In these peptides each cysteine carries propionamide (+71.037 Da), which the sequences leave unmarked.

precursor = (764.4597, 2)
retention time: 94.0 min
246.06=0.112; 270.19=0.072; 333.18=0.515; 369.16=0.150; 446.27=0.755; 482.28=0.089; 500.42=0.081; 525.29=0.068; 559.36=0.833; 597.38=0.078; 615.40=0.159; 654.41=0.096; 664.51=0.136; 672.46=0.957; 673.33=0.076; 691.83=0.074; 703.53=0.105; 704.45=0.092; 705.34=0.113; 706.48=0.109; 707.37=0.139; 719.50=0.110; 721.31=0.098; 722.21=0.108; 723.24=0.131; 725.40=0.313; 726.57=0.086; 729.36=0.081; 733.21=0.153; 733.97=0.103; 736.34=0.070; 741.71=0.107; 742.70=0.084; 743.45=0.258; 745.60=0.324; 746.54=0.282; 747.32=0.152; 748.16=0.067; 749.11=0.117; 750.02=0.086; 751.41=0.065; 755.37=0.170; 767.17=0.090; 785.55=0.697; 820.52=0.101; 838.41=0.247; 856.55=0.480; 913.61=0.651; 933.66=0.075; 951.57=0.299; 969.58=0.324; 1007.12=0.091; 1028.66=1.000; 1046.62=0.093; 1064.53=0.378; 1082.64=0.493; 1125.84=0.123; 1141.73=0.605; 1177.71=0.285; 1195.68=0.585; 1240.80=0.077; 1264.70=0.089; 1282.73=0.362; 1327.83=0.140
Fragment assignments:
y2+ +AR 246.06
y3+ +S 333.18
y4+ +I 446.27
y5+ +L 559.36
y6+ +L 672.46
y7+ +I 785.55
y8+ +A 856.55
y9+ +G 913.61
y10+ +D 1028.66
y11+ +L 1141.73
y12+ +V 1240.80
y13+ +S 1327.83
y13++ 664.51
b5+ 500.42
b6+ +D 615.40
b8+ +GA 743.45
b10+ +IL 969.58
b11+ +L 1082.64
b12+ +I 1195.68
b13+ +S 1282.73
b3-H2O+ 270.19
b4-H2O+ 369.16
b5-H2O+ 482.28
b6-H2O+ 597.38
b8-H2O+ 725.40
b9-H2O+ 838.41
b10-H2O+ 951.57
b12-H2O+ 1177.71
b13-H2O+ 1264.70
b7-H2O+ or y6-H2O+ 654.41
precursor-H2O++ 755.37
y6+ 13C 673.33
b8-H2O+ 13C 726.57
Peptide: SLSVLDGAILLISAR
Estimated confidence: 0.99
Modified residues: none; Formula: C68H122N18O21; Monoisotopic mass: 1526.9032 Da; Intensity explained: 75%; Bond coverage: 12 of 14; From protein: Tetracycline resistance protein Tn5397 (tetM, Q188V1); Taxon: Clostridioides difficile; Observed mass: 1526.905 Da

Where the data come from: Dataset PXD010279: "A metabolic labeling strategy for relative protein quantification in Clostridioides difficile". Taxon: Clostridioides difficile 630. Digested with trypsin. Instrument: LTQ Orbitrap Velos; fragmentation: CID. MS2 resolution: low (0.5 m/z tolerance).